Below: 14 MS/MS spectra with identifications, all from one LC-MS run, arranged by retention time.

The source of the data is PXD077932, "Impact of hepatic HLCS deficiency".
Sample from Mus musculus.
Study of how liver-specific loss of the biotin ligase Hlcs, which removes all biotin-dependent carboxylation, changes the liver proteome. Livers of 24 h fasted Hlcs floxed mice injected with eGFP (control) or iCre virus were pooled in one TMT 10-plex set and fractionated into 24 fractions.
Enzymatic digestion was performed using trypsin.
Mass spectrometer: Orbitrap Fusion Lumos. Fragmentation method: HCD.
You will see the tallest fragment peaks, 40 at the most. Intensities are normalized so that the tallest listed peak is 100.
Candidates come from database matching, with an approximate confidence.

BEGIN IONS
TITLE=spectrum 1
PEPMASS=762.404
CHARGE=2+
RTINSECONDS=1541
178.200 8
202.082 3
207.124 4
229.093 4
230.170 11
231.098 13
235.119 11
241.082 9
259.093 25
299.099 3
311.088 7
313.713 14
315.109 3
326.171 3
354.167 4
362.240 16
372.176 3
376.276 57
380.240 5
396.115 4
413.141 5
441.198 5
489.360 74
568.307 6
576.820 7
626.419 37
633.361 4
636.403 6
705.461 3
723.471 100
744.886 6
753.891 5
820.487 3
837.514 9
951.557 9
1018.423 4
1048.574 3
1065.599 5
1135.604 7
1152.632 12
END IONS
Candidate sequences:
1. EEISNNNPHLK[TMT6plex] - 99%
Mods: a TMT 6/10/11-plex tag on K11
Intensity explained: 85%
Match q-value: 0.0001
Order not shown by the fragments: none
Annotation: 202.082 -> int SN | 207.124 -> int PH-CO | 229.093 -> int NN | 230.170 -> tag ion | 231.098 -> a2 | 235.119 -> int PH | 241.082 -> b2-H2O | 259.093 -> b2 | 354.167 -> b3-H2O | 372.176 -> b3 | 376.276 -> y1 | 441.198 -> b4-H2O | 489.360 -> y2 | 568.307 -> y8-NH3++ | 576.820 -> y8++ | 626.419 -> y3 | 633.361 -> y9++ | 705.461 -> y4-H2O | 723.471 -> y4 | 753.891 -> precursor-NH3++ | 820.487 -> y5-NH3 | 837.514 -> y5 | 951.557 -> y6 | 1018.423 -> b9-NH3 | 1048.574 -> y7-NH3 | 1065.599 -> y7 | 1135.604 -> y8-NH3 | 1152.632 -> y8

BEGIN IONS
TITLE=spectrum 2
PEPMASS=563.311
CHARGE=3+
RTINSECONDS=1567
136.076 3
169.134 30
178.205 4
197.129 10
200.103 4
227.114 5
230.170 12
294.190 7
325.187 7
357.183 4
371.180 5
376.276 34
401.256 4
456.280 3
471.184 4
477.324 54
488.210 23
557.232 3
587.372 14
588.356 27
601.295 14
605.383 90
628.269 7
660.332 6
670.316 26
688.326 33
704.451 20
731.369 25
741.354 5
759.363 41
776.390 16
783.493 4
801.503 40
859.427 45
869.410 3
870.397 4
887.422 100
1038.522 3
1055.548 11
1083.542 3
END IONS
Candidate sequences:
1. SREDLSAQPVQTK[TMT6plex] - 99%
Mods: a TMT 6/10/11-plex tag on K13
Intensity explained: 95%
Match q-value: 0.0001
Order not shown by the fragments: S1-D4
Annotation: 169.134 -> int PV-CO | 197.129 -> int PV | 200.103 -> int AQ | 227.114 -> b2-NH3 | 230.170 -> tag ion | 294.190 -> y3-H2O++ | 325.187 -> int QPV | 371.180 -> b7-H2O++ | 376.276 -> y1 | 401.256 -> y5++ | 456.280 -> y6-H2O++ | 471.184 -> b4-NH3 | 477.324 -> y2 | 488.210 -> b4 | 587.372 -> y3-H2O | 588.356 -> y3-NH3 | 601.295 -> b5 | 605.383 -> y3 | 660.332 -> a6 | 670.316 -> b6-H2O | 688.326 -> b6 | 704.451 -> y4 | 731.369 -> a7 | 741.354 -> b7-H2O | 759.363 -> b7 | 783.493 -> y5-H2O | 801.503 -> y5 | 859.427 -> a8 | 869.410 -> b8-H2O | 870.397 -> b8-NH3 | 887.422 -> b8 | 1055.548 -> a10 | 1083.542 -> b10

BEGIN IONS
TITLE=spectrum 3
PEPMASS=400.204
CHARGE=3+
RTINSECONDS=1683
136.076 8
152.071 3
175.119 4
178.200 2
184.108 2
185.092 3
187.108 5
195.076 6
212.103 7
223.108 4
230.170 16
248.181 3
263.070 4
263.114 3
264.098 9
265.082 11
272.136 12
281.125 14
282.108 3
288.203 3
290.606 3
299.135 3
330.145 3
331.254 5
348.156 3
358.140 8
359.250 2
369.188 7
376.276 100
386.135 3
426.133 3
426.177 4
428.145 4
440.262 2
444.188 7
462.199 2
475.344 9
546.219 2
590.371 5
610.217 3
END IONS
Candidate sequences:
1. NPSYM[Oxidation]DVK[TMT6plex] - 99%
Mods: oxidation on M5 and a TMT 6/10/11-plex tag on K8
Intensity explained: 67%
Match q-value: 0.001
Order not shown by the fragments: N1-P2
Annotation: 136.076 -> Y immonium | 184.108 -> a2 | 185.092 -> int PS | 195.076 -> b2-NH3 | 212.103 -> b2 | 230.170 -> tag ion | 263.070 -> int M[Oxidation]D | 281.125 -> b3-H2O | 282.108 -> b3-NH3 | 299.135 -> b3 | 330.145 -> int PSY-H2O | 348.156 -> int PSY | 359.250 -> y1-NH3 | 376.276 -> y1 | 426.133 -> int YM[Oxidation]D | 444.188 -> b4-H2O | 462.199 -> b4 | 475.344 -> y2 | 590.371 -> y3 | 610.217 -> int PSYM[Oxidation]D

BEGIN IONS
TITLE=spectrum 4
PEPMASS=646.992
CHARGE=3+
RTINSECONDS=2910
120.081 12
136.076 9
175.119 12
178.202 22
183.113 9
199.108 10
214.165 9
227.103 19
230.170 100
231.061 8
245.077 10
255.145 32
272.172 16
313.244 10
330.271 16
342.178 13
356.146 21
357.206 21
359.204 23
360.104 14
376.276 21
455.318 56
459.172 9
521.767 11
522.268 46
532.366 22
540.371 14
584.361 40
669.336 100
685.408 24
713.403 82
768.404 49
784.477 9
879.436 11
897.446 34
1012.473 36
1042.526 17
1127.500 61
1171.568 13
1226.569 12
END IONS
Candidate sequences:
1. K[TMT6plex]PEEVDDEVFYSPR - 95%
Mods: a TMT 6/10/11-plex tag on K1
Intensity explained: 89%
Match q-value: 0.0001
Order not shown by the fragments: K1-P2
Annotation: 120.081 -> F immonium | 136.076 -> Y immonium | 175.119 -> y1 | 199.108 -> int PE-CO | 227.103 -> int PE | 230.170 -> tag ion | 231.061 -> int DD | 245.077 -> int DE | 255.145 -> y2-NH3 | 272.172 -> y2 | 330.271 -> a1 | 342.178 -> y3-NH3 | 356.146 -> int PEE | 357.206 -> b4++ | 359.204 -> y3 | 360.104 -> int DDE | 455.318 -> b2 | 459.172 -> int EVDD | 521.767 -> b7++ | 522.268 -> y4 | 584.361 -> b3 | 669.336 -> y5 | 685.408 -> a4 | 713.403 -> b4 | 768.404 -> y6 | 879.436 -> y7-H2O | 897.446 -> y7 | 1012.473 -> y8 | 1042.526 -> b7 | 1127.500 -> y9 | 1171.568 -> b8 | 1226.569 -> y10

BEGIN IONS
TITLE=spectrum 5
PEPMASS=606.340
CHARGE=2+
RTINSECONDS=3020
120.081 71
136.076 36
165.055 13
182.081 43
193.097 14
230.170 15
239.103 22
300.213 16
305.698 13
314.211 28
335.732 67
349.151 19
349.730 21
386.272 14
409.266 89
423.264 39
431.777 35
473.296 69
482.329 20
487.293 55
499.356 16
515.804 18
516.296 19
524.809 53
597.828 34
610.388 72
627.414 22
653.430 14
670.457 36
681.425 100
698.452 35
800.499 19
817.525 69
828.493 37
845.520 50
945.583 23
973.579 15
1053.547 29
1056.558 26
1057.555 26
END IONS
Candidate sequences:
1. [TMT6plex]-RLQAFQGY - 99%
Mods: a TMT 6/10/11-plex tag on the N-terminus
Intensity explained: 62%
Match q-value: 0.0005
Order not shown by the fragments: none
Annotation: 120.081 -> F immonium | 136.076 -> Y immonium | 182.081 -> y1 | 230.170 -> tag ion | 239.103 -> y2 | 349.151 -> y3-H2O | 349.730 -> b4++ | 386.272 -> b1 | 423.264 -> b5++ | 482.329 -> b2-NH3 | 487.293 -> b6++ | 499.356 -> b2 | 515.804 -> b7++ | 597.828 -> precursor-NH3++ | 610.388 -> b3-NH3 | 627.414 -> b3 | 670.457 -> a4 | 681.425 -> b4-NH3 | 698.452 -> b4 | 817.525 -> a5 | 828.493 -> b5-NH3 | 845.520 -> b5 | 945.583 -> a6 | 973.579 -> b6

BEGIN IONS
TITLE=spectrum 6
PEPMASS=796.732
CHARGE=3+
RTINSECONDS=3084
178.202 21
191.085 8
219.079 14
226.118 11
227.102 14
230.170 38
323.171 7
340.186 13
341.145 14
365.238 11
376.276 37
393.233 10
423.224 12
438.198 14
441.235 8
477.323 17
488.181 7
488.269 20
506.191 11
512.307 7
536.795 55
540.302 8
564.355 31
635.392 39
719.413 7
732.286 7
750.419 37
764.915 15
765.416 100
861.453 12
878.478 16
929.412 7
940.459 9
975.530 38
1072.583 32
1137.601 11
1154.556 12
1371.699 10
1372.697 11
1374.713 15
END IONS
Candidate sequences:
1. M[Oxidation]AGETPELTLEQPPQDASTK[TMT6plex] - 99%
Mods: oxidation on M1 and a TMT 6/10/11-plex tag on K20
Intensity explained: 65%
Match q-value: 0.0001
Order not shown by the fragments: M1-A2, G3-T5, P6-E7, L8-Q12
Annotation: 191.085 -> a2 | 219.079 -> b2 | 226.118 -> int QP | 227.102 -> int PE | 230.170 -> tag ion | 323.171 -> int QPP | 340.186 -> int PEL | 341.145 -> b4-CH4SO | 376.276 -> y1 | 438.198 -> int PPQD | 441.235 -> int TPEL | 477.323 -> y2 | 488.181 -> b5-H2O | 488.269 -> y7++ | 506.191 -> b5 | 536.795 -> y8++ | 564.355 -> y3 | 635.392 -> y4 | 732.286 -> b7 | 750.419 -> y5 | 861.453 -> y6-NH3 | 878.478 -> y6 | 975.530 -> y7 | 1072.583 -> y8

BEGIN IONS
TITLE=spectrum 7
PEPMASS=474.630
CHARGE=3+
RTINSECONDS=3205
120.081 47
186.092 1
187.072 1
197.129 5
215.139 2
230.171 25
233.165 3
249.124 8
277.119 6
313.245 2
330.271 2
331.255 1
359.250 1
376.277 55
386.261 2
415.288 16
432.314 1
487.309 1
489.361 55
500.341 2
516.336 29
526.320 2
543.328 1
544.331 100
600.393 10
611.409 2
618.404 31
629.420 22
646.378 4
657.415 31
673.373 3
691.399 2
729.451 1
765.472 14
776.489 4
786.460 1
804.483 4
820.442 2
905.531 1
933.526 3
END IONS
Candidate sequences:
1. K[TMT6plex]GEIFELK[TMT6plex] - 90%
Mods: a TMT 6/10/11-plex tag on K1 and a TMT 6/10/11-plex tag on K8
Intensity explained: 93%
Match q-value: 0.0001
Order not shown by the fragments: K1-G2
Annotation: 120.081 -> F immonium | 187.072 -> int GE | 230.171 -> tag ion | 249.124 -> int FE-CO | 277.119 -> int FE | 330.271 -> a1 | 359.250 -> y1-NH3 | 376.277 -> y1 | 415.288 -> b2 | 489.361 -> y2 | 516.336 -> a3 | 526.320 -> b3-H2O | 544.331 -> b3 | 600.393 -> y3-H2O | 618.404 -> y3 | 629.420 -> a4 | 657.415 -> b4 | 765.472 -> y4 | 776.489 -> a5 | 804.483 -> b5 | 905.531 -> a6 | 933.526 -> b6

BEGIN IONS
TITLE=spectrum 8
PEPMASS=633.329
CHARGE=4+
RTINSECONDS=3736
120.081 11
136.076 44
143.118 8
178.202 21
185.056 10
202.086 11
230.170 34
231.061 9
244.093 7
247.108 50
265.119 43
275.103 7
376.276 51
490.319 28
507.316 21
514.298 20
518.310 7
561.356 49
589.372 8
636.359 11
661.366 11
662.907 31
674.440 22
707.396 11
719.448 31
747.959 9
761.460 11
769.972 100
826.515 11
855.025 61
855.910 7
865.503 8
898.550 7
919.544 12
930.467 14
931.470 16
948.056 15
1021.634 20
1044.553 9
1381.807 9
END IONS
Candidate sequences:
1. [TMT6plex]-FHFPGDIHSPDTELAEMK[TMT6plex] as its M+1 isotope - 90%
Mods: a TMT 6/10/11-plex tag on the N-terminus and a TMT 6/10/11-plex tag on K18
Intensity explained: 23%
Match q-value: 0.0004
Order not shown by the fragments: F1-H2, P4-D6, I7-L14
Annotation: 120.081 -> F immonium | 230.170 -> tag ion | 376.276 -> y1 | 507.316 -> y2 | 514.298 -> b2 | 636.359 -> y3 | 661.366 -> b3 | 707.396 -> y4 | 930.467 -> b6 | 931.470 -> b6 iso1

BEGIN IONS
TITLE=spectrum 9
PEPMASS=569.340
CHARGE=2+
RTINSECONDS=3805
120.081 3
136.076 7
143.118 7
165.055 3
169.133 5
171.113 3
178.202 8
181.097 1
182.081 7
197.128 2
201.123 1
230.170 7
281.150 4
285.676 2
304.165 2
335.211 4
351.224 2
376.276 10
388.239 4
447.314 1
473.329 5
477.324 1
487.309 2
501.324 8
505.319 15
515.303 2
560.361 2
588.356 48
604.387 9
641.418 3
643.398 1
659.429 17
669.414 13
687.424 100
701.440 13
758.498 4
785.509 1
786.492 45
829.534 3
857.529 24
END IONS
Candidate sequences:
1. [TMT6plex]-GTLSVVAVY - 99%
Mods: a TMT 6/10/11-plex tag on the N-terminus
Intensity explained: 77%
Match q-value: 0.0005
Order not shown by the fragments: G1-T2
Annotation: 136.076 -> Y immonium | 143.118 -> int VA-CO | 171.113 -> int VA | 182.081 -> y1 | 201.123 -> int LS | 230.170 -> tag ion | 281.150 -> y2 | 388.239 -> b2 | 473.329 -> a3 | 501.324 -> b3 | 560.361 -> a4 | 588.356 -> b4 | 659.429 -> a5 | 669.414 -> b5-H2O | 687.424 -> b5 | 758.498 -> a6 | 786.492 -> b6 | 829.534 -> a7 | 857.529 -> b7

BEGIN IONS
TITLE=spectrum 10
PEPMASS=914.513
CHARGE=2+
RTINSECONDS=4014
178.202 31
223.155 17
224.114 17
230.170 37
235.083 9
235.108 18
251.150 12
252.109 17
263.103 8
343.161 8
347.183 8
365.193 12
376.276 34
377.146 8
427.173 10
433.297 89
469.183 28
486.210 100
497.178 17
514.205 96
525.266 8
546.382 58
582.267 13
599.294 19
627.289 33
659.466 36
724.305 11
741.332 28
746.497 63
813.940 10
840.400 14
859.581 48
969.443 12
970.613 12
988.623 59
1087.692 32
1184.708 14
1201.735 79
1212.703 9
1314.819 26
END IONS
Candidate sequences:
1. DFNHINVELSLLGK[TMT6plex] - 99%
Mods: a TMT 6/10/11-plex tag on K14
Intensity explained: 89%
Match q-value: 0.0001
Order not shown by the fragments: D1-F2
Annotation: 223.155 -> int HI-CO | 224.114 -> int NH-CO | 230.170 -> tag ion | 235.108 -> a2 | 251.150 -> int HI | 252.109 -> int NH | 263.103 -> b2 | 343.161 -> int NVE | 365.193 -> int NHI | 376.276 -> y1 | 377.146 -> b3 | 433.297 -> y2 | 486.210 -> a4 | 497.178 -> b4-NH3 | 514.205 -> b4 | 546.382 -> y3 | 599.294 -> a5 | 627.289 -> b5 | 659.466 -> y4 | 724.305 -> b6-NH3 | 741.332 -> b6 | 746.497 -> y5 | 840.400 -> b7 | 859.581 -> y6 | 969.443 -> b8 | 970.613 -> y7-H2O | 988.623 -> y7 | 1087.692 -> y8 | 1184.708 -> y9-NH3 | 1201.735 -> y9 | 1314.819 -> y10

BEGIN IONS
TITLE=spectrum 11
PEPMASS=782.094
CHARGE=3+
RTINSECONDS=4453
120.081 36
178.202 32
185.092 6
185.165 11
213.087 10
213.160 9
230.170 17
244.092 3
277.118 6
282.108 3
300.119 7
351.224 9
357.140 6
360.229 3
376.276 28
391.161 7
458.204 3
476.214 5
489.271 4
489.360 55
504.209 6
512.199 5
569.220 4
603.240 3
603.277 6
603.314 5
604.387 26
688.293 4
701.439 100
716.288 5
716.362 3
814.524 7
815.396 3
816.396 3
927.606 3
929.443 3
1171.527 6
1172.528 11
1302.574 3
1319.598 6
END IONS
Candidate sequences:
1. IVFENPDPSDGFVLIPDLK[TMT6plex] - 99%
Mods: a TMT 6/10/11-plex tag on K19
Intensity explained: 83%
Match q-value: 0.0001
Order not shown by the fragments: I1-V2, P6-D7, P8-G11, F12-V13
Annotation: 120.081 -> F immonium | 185.092 -> int PS | 185.165 -> a2 | 213.087 -> int PD | 213.160 -> b2 | 230.170 -> tag ion | 244.092 -> int EN | 277.118 -> int FE | 282.108 -> int DPS-H2O | 300.119 -> int DPS | 351.224 -> y4++ | 357.140 -> int PSDG | 360.229 -> b3 | 376.276 -> y1 | 391.161 -> int FEN | 489.271 -> b4 | 489.360 -> y2 | 504.209 -> int PSDGF | 512.199 -> int PDPSD | 569.220 -> int PDPSDG | 603.277 -> int PSDGFV | 603.314 -> b5 | 604.387 -> y3 | 701.439 -> y4 | 814.524 -> y5 | 815.396 -> b7 | 927.606 -> y6 | 1171.527 -> b11

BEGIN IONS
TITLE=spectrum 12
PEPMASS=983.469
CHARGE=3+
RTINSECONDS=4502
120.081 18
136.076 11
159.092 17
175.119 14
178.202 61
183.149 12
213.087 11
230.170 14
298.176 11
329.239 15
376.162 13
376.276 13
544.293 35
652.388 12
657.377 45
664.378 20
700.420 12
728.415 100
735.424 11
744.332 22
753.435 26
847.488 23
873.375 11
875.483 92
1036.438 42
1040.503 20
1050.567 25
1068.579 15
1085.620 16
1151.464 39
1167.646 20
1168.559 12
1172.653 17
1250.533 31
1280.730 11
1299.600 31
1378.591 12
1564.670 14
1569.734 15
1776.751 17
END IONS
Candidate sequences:
1. [TMT6plex]-GQELAFPLSPDWQVDYESYTW[Dioxidation]R - 90%
Mods: a TMT 6/10/11-plex tag on the N-terminus and dioxidation on W21
Intensity explained: 67%
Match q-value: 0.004
Order not shown by the fragments: G1-E3, P7-L8, P10-D11, S18-W21
Annotation: 120.081 -> F immonium | 136.076 -> Y immonium | 159.092 -> W immonium | 175.119 -> y1 | 213.087 -> int PD | 230.170 -> tag ion | 298.176 -> int PLS | 376.162 -> y2-NH3 | 544.293 -> b3 | 657.377 -> b4 | 700.420 -> a5 | 728.415 -> b5 | 744.332 -> y5 | 847.488 -> a6 | 873.375 -> y6 | 875.483 -> b6 | 1036.438 -> y7 | 1085.620 -> b8 | 1151.464 -> y8 | 1172.653 -> b9 | 1250.533 -> y9 | 1378.591 -> y10 | 1564.670 -> y11 | 1776.751 -> y13

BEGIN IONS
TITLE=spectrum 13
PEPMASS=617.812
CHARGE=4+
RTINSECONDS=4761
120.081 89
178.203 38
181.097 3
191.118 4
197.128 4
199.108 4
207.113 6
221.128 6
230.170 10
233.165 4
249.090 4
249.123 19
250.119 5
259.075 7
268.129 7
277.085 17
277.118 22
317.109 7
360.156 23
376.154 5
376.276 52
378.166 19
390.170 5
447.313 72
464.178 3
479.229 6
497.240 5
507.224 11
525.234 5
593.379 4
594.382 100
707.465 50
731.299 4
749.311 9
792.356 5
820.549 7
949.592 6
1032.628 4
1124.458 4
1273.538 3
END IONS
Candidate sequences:
1. FETFPTSFSNDVM[Oxidation]EIIFAK[TMT6plex] - 99%
Mods: oxidation on M13 and a TMT 6/10/11-plex tag on K19
Intensity explained: 85%
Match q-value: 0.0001
Order not shown by the fragments: F1-E2, P5-D11, V12-M13
Annotation: 120.081 -> F immonium | 181.097 -> int PT-H2O | 199.108 -> int PT | 230.170 -> tag ion | 249.090 -> int M[Oxidation]E-CO | 249.123 -> a2 | 259.075 -> int M[Oxidation]E-H2O | 277.085 -> int M[Oxidation]E | 277.118 -> b2 | 317.109 -> int SND | 360.156 -> b3-H2O | 376.154 -> int VM[Oxidation]E | 376.276 -> y1 | 378.166 -> b3 | 390.170 -> int M[Oxidation]EI | 447.313 -> y2 | 464.178 -> int FSND | 497.240 -> a4 | 507.224 -> b4-H2O | 525.234 -> b4 | 594.382 -> y3 | 707.465 -> y4 | 792.356 -> b7-H2O | 820.549 -> y5 | 949.592 -> y6 | 1032.628 -> y7-CH4SO | 1273.538 -> b11

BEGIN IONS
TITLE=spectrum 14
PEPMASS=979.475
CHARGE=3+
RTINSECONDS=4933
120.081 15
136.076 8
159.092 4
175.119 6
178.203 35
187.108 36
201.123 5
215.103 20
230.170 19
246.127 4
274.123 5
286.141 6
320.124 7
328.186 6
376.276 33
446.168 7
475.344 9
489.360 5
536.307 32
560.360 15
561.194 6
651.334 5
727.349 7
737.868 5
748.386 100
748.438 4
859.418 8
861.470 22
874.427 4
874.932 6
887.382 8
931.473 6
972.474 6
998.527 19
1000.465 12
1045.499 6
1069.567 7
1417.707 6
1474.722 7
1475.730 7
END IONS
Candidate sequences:
1. DVLSGDGFDAVIC[Carbamidomethyl]LGNSFAHLPDC[Carbamidomethyl]K[TMT6plex] - 99%
Mods: carbamidomethylation on C13, carbamidomethylation on C24 and a TMT 6/10/11-plex tag on K25
Intensity explained: 71%
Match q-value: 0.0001
Order not shown by the fragments: D1-V2, S4-I12, C13-L14, N16-F18
Annotation: 120.081 -> F immonium | 187.108 -> a2 | 201.123 -> int LS | 215.103 -> b2 | 230.170 -> tag ion | 246.127 -> int IC[Carbamidomethyl]-CO | 274.123 -> int IC[Carbamidomethyl] | 286.141 -> int DAV | 320.124 -> int DGF | 328.186 -> b3 | 376.276 -> y1 | 536.307 -> y2 | 651.334 -> y3 | 737.868 -> y11++ | 748.386 -> y4 | 861.470 -> y5 | 874.427 -> y13++ | 874.932 -> y13++ iso1 | 998.527 -> y6 | 1069.567 -> y7 | 1417.707 -> y10 | 1474.722 -> y11 | 1475.730 -> y11 iso1